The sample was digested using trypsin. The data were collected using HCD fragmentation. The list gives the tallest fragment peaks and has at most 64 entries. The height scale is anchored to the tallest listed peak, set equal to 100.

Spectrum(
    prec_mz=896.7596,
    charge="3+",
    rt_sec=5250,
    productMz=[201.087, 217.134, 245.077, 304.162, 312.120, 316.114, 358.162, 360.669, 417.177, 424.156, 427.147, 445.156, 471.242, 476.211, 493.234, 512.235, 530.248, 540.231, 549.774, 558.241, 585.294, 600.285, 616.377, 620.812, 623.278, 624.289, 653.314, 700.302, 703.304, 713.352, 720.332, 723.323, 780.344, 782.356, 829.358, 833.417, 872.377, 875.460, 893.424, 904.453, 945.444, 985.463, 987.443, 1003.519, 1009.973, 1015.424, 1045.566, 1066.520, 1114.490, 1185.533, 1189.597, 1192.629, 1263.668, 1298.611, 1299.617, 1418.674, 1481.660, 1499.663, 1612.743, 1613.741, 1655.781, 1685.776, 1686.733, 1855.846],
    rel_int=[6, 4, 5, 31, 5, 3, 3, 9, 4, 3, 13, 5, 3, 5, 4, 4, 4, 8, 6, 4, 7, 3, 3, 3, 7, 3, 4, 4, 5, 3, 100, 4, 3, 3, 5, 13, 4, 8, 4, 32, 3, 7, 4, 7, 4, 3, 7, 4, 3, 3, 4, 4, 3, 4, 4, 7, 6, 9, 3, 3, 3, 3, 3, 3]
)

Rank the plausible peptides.
1. EAEDLLEYLGHGGDWVAIPFGDER (99%)

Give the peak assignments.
[(201.087, "b2"), (245.077, "internal ED"), (304.162, "y2"), (312.120, "b3-H2O"), (316.114, "internal AED"), (358.162, "internal EDL"), (360.669, "y6²⁺"), (417.177, "internal PFGD"), (427.147, "b4-H2O"), (445.156, "b4"), (471.242, "internal EDLL"), (476.211, "y4"), (530.248, "a5"), (540.231, "b5-H2O"), (558.241, "b5"), (623.278, "y5"), (653.314, "b6-H2O"), (703.304, "y6-NH3"), (720.332, "y6"), (782.356, "b7-H2O"), (833.417, "y7"), (904.453, "y8"), (1003.519, "y9"), (1189.597, "y10"), (1418.674, "y13"), (1481.660, "b14-H2O"), (1499.663, "b14"), (1612.743, "y15"), (1613.741, "y15 isotope"), (1855.846, "b17")]

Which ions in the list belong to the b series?
b2, b4, b5, b14 and b17.

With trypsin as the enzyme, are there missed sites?
Zero.